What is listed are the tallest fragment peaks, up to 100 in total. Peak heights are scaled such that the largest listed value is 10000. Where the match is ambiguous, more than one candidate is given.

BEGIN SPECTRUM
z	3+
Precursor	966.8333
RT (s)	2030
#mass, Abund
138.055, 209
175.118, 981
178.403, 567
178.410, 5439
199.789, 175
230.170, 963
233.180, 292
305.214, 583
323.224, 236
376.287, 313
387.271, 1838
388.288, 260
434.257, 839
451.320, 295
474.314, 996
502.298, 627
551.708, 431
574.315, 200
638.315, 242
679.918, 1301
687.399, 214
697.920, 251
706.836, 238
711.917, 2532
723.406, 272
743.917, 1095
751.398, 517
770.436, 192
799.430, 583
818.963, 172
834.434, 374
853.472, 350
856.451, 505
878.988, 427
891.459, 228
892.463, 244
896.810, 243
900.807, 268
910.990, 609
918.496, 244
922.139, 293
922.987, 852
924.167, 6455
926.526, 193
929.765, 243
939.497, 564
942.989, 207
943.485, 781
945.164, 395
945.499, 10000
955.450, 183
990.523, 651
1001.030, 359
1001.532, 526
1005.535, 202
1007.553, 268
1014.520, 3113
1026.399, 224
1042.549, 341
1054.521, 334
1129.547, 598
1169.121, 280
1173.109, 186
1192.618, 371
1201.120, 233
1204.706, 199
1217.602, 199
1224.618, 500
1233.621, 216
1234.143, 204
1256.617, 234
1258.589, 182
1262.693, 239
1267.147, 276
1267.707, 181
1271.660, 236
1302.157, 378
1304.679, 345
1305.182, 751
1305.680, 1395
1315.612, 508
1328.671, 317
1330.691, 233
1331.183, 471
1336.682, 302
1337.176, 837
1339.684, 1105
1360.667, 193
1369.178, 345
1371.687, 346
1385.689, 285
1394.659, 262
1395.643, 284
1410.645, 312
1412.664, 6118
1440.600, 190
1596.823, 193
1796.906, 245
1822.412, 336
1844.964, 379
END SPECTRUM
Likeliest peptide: [+304.2071]-EGM[+15.9949]LM[+15.9949]GVK[+304.2071]PGEDASGPAEDLVR
ID confidence: 99%
Molecular formula: C110[13C]14H206N28[15N]4O42S2; Theoretical neutral mass: 2897.4760 Da; Mass error: +0.7 ppm; Bonds covered: 17 of 21; From protein: Rab11 family-interacting protein 1 (RAB11FIP1, Q6WKZ4); Location: 464-485; Stretches of unproven order: G2-M3, P16-E18, L20-V21
Annotation: 945.499 [precursor-CH4SO 3+]; 1412.664 [y14]; 1014.520 [y10]; 387.271 [y3]; 743.917 [b8 2+]; 175.118 [y1]; 922.987 [y15 2+]; 434.257 [b1]; 943.485 [y9]; 990.523 [b7-CH4SO]; 502.298 [y4]; 1129.547 [y11]; 799.430 [y7]; 305.214 [cleaved tag]; 1001.532 [y17 2+ iso1]; 751.398 [b4]; 1315.612 [y13]; 856.451 [y8]; 1844.964 [y15]; 834.434 [b5-CH4SO]; 1001.030 [y17 2+]; 1054.521 [b7]; 1395.643 [y14-NH3]; 723.406 [a4]; 1394.659 [y14-H2O]; 892.463 [b6-CH4SO iso1]; 638.315 [b3]; 706.836 [y14 2+]; 1256.617 [b19 2+]; 891.459 [b6-CH4SO]; 687.399 [b4-CH4SO]; 942.989 [b12 2+]; 574.315 [b3-CH4SO]; 955.450 [b6]; 1258.589 [y12]

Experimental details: Organism(s): Homo sapiens. The protease used was trypsin. Measured on Orbitrap Fusion Lumos (HCD).